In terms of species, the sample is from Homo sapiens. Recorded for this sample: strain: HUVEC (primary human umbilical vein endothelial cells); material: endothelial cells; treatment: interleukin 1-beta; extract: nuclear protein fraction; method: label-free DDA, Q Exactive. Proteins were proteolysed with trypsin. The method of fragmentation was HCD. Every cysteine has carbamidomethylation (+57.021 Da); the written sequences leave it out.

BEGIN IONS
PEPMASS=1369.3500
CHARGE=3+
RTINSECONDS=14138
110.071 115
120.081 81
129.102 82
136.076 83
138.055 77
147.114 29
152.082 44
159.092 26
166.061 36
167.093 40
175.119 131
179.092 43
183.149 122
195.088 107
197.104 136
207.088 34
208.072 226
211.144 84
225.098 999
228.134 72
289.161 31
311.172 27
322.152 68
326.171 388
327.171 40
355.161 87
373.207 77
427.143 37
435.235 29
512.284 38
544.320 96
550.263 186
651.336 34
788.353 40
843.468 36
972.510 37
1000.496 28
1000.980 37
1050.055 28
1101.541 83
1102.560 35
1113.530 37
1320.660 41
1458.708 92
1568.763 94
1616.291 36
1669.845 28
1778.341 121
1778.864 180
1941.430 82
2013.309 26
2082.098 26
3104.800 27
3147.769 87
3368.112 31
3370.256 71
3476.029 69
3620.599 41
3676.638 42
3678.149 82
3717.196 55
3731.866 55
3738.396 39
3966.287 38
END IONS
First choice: SHPLDPIDTVDFERECGVGVIVTPEQ[Deamidated]IEEAVEAAINR
Chance of being right: 90%
Close rivals: none close
Chemical formula: C177H281N47O63S; Calculated monoisotopic mass: 4104.9950 Da; Backbone bonds with an ion: 13 of 36; From protein: Glutamine--tRNA ligase (QARS1, P47897); Protein positions: 96-132; Organism: Homo sapiens; Measured neutral mass: 4105.028 Da; Order not shown by the fragments: S1-H2, P6-D8, T9-D11, F12-E13, R14-I27, A30-E32, A33-I35
Ion assignments:
  175.119 y1
  289.161 y2
  544.320 y5
  843.468 y8
  972.510 y9
  1101.541 y10
  1320.660 y24++
  1458.708 y26++
  1616.291 y29++
  1778.864 y32++
  1941.430 y35++
  225.098 b2
  322.152 b3
  435.235 b4
  550.263 b5
  207.088 b2-H2O
  197.104 a2
  183.149 internal-PL-CO
  211.144 internal-PL
  228.134 internal-IN
  326.171 internal-PLD
  651.336 internal-PLDPID
  110.071 imm. H
  120.081 imm. F